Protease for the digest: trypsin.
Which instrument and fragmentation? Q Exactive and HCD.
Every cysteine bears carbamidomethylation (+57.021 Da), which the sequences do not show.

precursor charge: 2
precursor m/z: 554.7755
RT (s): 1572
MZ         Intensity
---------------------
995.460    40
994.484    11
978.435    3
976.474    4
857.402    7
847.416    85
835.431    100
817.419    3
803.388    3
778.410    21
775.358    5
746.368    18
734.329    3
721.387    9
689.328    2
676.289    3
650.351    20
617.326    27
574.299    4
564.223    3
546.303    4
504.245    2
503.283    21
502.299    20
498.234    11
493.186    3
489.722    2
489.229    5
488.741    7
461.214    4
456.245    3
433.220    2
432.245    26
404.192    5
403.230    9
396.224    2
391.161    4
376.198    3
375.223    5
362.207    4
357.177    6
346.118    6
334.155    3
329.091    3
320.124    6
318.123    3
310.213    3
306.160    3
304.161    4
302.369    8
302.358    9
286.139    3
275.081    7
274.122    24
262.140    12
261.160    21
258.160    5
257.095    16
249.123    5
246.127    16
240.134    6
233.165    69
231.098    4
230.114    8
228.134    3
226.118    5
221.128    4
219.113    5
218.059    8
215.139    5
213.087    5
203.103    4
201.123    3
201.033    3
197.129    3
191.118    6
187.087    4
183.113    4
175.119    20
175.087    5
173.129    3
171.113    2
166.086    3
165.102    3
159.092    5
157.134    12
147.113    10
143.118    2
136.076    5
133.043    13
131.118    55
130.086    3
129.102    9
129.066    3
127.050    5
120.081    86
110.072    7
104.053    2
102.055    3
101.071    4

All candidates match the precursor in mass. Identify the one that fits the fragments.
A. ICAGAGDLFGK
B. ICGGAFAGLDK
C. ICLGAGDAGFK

Option B.

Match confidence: near certain, 99%
Peak assignments: 835.43 y9, 120.08 imm(F), 847.42 b9, 995.46 y10, 432.25 y4, 274.12 b2, 503.28 y5, 778.41 y8, 650.35 y6, 246.13 a2, 133.04 imm(C(cam)), 262.14 y2, 498.23 y10++, 147.11 y1, 129.10 y1-H2O, 721.39 y7, 218.06 internal-CG, 275.08 internal-CGG, 191.12 internal-AF-CO, 346.12 internal-CGGA, 357.18 internal-AGLD, 219.11 internal-AF, 489.23 y10-H2O++, 375.22 y3, 101.07 internal-GA-CO, 817.42 y9-H2O, 734.33 b8, 130.09 y1-NH3, 978.44 y10-NH3, 129.07 internal-GA, 286.14 internal-GLD, 171.11 internal-GL, 143.12 internal-GL-CO, 489.72 y10-NH3++